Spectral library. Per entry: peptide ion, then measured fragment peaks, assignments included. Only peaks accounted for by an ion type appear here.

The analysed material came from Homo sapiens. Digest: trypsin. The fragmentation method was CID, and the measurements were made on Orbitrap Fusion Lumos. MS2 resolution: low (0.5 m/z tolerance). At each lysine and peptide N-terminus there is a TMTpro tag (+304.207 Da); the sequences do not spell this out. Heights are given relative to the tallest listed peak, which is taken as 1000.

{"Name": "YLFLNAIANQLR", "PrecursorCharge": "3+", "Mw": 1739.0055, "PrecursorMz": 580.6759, "mz_array": [288.27,357.85,421.30,450.40,478.39,506.88,513.84,530.40,570.54,601.38,602.44,606.03,714.47,715.39,727.14,728.45,783.65,785.47,841.53,1026.63], "intensity_array": [99,58,130,75,256,57,1000,277,595,617,117,231,312,162,253,193,333,75,108,80], "label": ["y2","y6^2","b4^2","y8^2","b5^2","y9^2","b6^2","y4","b7^2","y5","y5+i","b8^2","y6","y6+i","b10^2","b3","b11^2","y7","b4","b6"]}
Confidence in the match: 0.99

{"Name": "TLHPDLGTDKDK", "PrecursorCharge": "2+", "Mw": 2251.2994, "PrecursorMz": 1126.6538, "mz_array": [406.32,451.32,452.32,519.43,628.46,656.42,657.47,799.10,850.58,868.51,869.50,901.72,924.29,981.64,998.68,999.65,1117.72,1254.68,1255.69,1271.77,1384.82,1385.85,1596.91,1597.90,1733.97,1801.98,1803.00], "intensity_array": [102,490,164,141,174,496,89,160,165,445,89,323,120,91,553,113,192,483,166,181,677,210,1000,458,115,357,175], "label": ["b1","y1","y1+i","b2","a3","b3","b3+i","y9^2","b5-H2O","b5","b5+i","b11^2","y11^2","b6 or y3-NH3","y3","y3+i","prec-H2O^2","b9","b9+i","y6","y7","y7+i","y9","y9+i","y10","b11","b11+i"]}
Confidence in the match: 0.99